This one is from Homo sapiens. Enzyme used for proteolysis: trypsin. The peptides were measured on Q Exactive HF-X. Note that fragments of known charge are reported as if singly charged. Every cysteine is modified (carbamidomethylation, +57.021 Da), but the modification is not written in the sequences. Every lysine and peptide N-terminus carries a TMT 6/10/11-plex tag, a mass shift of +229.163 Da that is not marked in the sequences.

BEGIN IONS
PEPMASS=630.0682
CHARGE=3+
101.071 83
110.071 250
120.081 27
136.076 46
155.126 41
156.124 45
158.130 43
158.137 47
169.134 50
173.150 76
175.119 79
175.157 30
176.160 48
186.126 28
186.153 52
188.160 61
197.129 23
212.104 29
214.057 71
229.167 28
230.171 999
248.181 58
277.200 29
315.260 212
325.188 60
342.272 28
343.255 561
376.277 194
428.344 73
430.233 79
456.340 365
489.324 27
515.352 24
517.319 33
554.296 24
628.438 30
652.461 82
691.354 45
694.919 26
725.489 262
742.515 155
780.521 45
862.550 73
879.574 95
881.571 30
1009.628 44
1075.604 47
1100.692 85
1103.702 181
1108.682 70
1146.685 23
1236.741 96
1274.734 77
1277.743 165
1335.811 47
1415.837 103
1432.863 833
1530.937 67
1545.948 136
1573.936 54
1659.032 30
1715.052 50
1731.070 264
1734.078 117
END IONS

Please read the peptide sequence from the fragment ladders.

Neutral mass 1887.183 Da (precursor m/z 630.0682, 3+).

From the C-terminus, the y series, with water plus one proton (19.018) as its origin:
y1 376.277: +357.259 = K(+229.16)
y(n) 742.515: +366.238 = an unresolved gap
y(n) 879.574: +137.059 = H
y(n) 1108.682: +229.108 = possibly Q + T
y(n) 1236.741: +128.059 = Q
y(n) 1335.811: +99.070 = V
y(n) 1432.863: +97.052 = P
y(n) 1545.948: +113.085 = L/I
From the last y ion to the whole peptide (MH+): 342.24 = L/I with the terminal +229.16

Series: b; read from: N-terminus; start: a proton (1.007):
b1 343.255: +342.248 = L/I with the terminal +229.16
b2 456.340: +113.085 = L/I
b4 652.461: +196.121 = possibly P + V
b5 780.521: +128.060 = Q
b6 881.571: +101.050 = T
b7 1009.628: +128.057 = Q
b8 1146.685: +137.057 = H

Putting the steps together: LLPVQTQH(366.238 Da)K. This is not a full sequence. I and L are not distinguished.

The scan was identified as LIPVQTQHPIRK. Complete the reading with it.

366.238 Da is PIR, whose residues add up to 366.238.
The whole peptide comes to 1887.182 Da, against 1887.183 measured.

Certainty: 0.99
Assigned peaks:
imm. Q: 101.071
imm. H: 110.071
int. PV-CO: 169.134
int. PV: 197.129
intact tag: 230.171
a1+: 315.260
int. PVQ: 325.188
b1+: 343.255
y1+: 376.277
a2+: 428.344
b2+: 456.340
y2-NH3+: 515.352
int. PVQTQ: 554.296
y3-NH3+: 628.438
b4+: 652.461
int. PVQTQH: 691.354
y4-NH3+: 725.489
y4+: 742.515
b5+: 780.521
y5-NH3+: 862.550
y5+: 879.574
b6+: 881.571
b7+: 1009.628
y7+: 1108.682
b8+: 1146.685
y8+: 1236.741
y9+: 1335.811
y10-NH3+: 1415.837
y10+: 1432.863
y11+: 1545.948